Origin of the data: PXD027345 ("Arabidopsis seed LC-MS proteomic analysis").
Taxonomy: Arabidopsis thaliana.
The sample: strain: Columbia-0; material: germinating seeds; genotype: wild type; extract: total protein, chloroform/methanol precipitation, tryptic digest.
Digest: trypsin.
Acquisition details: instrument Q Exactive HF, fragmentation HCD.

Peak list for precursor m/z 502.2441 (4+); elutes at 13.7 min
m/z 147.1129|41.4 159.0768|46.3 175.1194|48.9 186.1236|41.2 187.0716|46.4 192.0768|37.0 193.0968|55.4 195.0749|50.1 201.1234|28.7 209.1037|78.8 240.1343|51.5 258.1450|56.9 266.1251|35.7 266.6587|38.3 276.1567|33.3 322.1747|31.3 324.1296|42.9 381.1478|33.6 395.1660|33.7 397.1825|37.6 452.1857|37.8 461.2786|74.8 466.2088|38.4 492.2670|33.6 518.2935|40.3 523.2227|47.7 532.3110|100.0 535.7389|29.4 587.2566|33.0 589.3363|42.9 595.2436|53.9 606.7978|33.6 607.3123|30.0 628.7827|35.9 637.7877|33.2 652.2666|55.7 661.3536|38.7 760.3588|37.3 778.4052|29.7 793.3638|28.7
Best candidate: AHDAAEYTK(+57.02)ETAEAGKEK, 30%; or (+57.02)-AHDAAEYTKETAEAGKEK, 20%; or AHDAAE(+57.02)YTKETAEAGKEK, 10%; or AHDAAEYTKE(+57.02)TAEAGKEK, 5%
Fragment annotation, taking the likeliest candidate:
147.1129 y1
159.0768 internal DA-CO
186.1236 internal GK
187.0716 internal DA
209.1037 b2
258.1450 y2-H2O
266.6587 y5^2
276.1567 y2
322.1747 y6-H2O^2
324.1296 b3
395.1660 b4
461.2786 y4
466.2088 b5
532.3110 y5
587.2566 b10^2
595.2436 b6
628.7827 b11-H2O^2
637.7877 b11^2
661.3536 y6